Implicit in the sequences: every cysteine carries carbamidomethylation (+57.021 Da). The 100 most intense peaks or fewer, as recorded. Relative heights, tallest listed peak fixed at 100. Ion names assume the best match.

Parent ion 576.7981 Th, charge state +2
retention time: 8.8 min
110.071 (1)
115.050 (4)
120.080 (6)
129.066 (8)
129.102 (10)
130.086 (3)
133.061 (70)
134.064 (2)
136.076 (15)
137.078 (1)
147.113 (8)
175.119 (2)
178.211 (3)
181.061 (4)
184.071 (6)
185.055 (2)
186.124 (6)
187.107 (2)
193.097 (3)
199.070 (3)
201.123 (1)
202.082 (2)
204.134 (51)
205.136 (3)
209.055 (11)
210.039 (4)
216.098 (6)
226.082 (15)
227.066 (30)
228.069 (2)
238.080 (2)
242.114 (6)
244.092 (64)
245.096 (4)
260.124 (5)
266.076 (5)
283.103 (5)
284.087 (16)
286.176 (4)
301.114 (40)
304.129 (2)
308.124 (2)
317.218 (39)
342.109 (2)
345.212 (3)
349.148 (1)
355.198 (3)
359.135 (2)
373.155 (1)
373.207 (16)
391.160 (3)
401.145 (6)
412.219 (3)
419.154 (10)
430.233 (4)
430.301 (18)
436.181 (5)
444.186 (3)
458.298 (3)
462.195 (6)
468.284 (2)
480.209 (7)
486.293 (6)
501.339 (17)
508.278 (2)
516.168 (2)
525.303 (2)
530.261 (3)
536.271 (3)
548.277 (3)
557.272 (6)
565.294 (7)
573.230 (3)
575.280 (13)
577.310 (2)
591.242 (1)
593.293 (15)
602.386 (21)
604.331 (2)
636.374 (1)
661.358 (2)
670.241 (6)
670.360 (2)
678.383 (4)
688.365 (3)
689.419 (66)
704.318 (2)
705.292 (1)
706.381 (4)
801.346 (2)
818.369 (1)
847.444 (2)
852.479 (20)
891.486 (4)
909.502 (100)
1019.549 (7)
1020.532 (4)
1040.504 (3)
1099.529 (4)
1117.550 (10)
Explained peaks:
129.102  y1-H2O
130.086  y1-NH3
136.076  imm. Y
137.078  imm. Y iso1
147.113  y1
186.124  y2-H2O
187.107  y2-NH3
204.134  y2
205.136  y2 iso1
216.098  a2
226.082  b2-H2O
227.066  b2-NH3
228.069  b2-NH3 iso1
242.114  STA-H2O internal
244.092  b2
245.096  b2 iso1
260.124  STA internal
283.103  b3-H2O
284.087  b3-NH3
286.176  TAL internal
301.114  b3
308.124  GYS internal
317.218  y3
345.212  y7++
349.148  QGY internal
373.207  STAL internal
430.301  y4
436.181  QGYS internal
501.339  y5
602.386  y6
689.419  y7
818.369  b8-H2O
852.479  y8
891.486  y9-H2O
909.502  y9
1019.549  y10-H2O
1020.532  y10-NH3
Likeliest peptide: DQGYSTALIGK, 0.99
Formula: C50H81N13O18
Intensity explained: 67%
Cleavages seen: 9 of 10
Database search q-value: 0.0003
Residues whose order the peaks leave open: D1-Q2

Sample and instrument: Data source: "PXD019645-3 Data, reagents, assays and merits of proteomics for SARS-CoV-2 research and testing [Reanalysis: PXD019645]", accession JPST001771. The sample: material: cells. The digesting enzyme was trypsin. Instrument of acquisition: Orbitrap Fusion Lumos.